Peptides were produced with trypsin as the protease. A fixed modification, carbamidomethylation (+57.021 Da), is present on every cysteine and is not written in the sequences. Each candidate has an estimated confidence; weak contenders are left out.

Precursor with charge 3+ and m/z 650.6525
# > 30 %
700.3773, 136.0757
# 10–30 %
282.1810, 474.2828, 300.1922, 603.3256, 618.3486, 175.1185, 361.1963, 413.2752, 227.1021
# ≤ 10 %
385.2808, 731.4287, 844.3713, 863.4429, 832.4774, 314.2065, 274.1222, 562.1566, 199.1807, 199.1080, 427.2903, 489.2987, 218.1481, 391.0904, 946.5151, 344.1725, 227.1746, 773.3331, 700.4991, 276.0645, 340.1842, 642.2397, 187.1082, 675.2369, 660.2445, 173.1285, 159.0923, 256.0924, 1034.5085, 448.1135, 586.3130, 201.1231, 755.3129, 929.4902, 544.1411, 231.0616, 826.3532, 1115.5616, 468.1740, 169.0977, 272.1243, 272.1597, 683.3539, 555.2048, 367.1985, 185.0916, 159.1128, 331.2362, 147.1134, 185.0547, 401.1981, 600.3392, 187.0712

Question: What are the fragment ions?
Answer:
- 175.12: y1+ +R
- 361.20: y2+ +W
- 474.28: y3+ +I
- 603.33: y4+ +E
- 700.38: y5+ +P
- 863.44: y6+ +Y
- 1034.51: y8+ +GN
- 187.11: b2+ +VS
- 300.19: b3+ +L
- 413.28: b4+ +I
- 344.17: y2-NH3+
- 683.35: y5-NH3+
- 169.10: b2-H2O+
- 282.18: b3-H2O+
- 159.11: a2+
- 385.28: a4+
- 173.13: int. SL-CO
- 199.11: int. PE-CO
- 199.18: int. LI-CO
- 201.12: int. SL
- 227.10: int. PE
- 227.17: int. LI
- 231.06: int. DD
- 274.12: int. IC
- 276.06: int. CD
- 314.21: int. SLI
- 340.18: int. PEI
- 391.09: int. CDD
- 427.29: int. SLII
- 448.11: int. CDDG
- 136.08: immonium Y
- 159.09: immonium W

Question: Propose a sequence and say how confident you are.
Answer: VSLIICDDGNYPEIWR (very strong, 99%)

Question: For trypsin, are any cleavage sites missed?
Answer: No site was missed.